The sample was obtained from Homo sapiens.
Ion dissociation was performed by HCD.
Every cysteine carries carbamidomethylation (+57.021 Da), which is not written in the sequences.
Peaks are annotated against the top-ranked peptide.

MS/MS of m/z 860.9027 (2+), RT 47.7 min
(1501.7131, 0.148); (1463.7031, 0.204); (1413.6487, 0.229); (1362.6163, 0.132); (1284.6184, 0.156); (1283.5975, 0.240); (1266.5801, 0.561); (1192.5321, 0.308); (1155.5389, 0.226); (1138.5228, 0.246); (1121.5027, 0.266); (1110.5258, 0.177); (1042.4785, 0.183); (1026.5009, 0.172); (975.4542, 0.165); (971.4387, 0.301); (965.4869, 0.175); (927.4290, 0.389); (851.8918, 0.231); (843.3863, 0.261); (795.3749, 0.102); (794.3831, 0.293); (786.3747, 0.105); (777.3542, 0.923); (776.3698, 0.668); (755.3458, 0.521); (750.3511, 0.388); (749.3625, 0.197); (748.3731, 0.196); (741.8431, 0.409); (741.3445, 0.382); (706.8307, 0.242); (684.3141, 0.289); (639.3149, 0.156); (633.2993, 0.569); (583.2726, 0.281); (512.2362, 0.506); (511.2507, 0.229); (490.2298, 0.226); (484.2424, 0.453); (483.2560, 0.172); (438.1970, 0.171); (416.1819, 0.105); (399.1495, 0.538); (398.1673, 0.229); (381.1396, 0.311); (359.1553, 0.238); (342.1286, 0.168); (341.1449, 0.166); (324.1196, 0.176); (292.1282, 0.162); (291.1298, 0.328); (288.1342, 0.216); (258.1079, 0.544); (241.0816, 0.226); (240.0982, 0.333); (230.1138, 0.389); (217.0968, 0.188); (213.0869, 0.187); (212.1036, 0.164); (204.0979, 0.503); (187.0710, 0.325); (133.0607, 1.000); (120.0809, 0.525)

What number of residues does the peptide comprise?
16 residues.

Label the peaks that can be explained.
133.0607: y1+ +N; 204.0979: y2+ +A; 291.1298: y3+ +S; 438.1970: y4+ +F; 927.4290: y8+; 1121.5027: y10+ +GH; 1192.5321: y11+ +A; 1463.7031: y14+ +TGI; 258.1079: b2+ +QE; 359.1553: b3+ +T; 416.1819: b4+ +G; 794.3831: b8+; 1155.5389: b11+ +PTY; 1283.5975: b12+ +Q; 187.0710: y2-NH3+; 240.0982: b2-H2O+; 241.0816: b2-NH3+; 341.1449: b3-H2O+; 342.1286: b3-NH3+; 398.1673: b4-H2O+; 399.1495: b4-NH3+; 511.2507: b5-H2O+; 512.2362: b5-NH3+; 583.2726: b6-NH3+; 639.3149: b7-H2O+; 776.3698: b8-H2O+; 777.3542: b8-NH3+; 975.4542: b10-NH3+; 1138.5228: b11-NH3+; 1266.5801: b12-NH3+; 633.2993: b12-H2O++; 1413.6487: b13-NH3+; 706.8307: b13-H2O++; 750.3511: b14-H2O++; 230.1138: a2+; 851.8918: prec-H2O++; 292.1282: YQ internal; 490.2298: PTYQ internal; 120.0809: F immonium

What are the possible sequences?
QETGIAGHPTYQFSAN, 0.99

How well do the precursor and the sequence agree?
The calculated m/z comes out at 860.8999, for an error of +3.2 ppm.

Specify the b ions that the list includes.
b2, b3, b4, b8, b11 and b12.

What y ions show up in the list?
y1, y2, y3, y4, y8, y10, y11 and y14.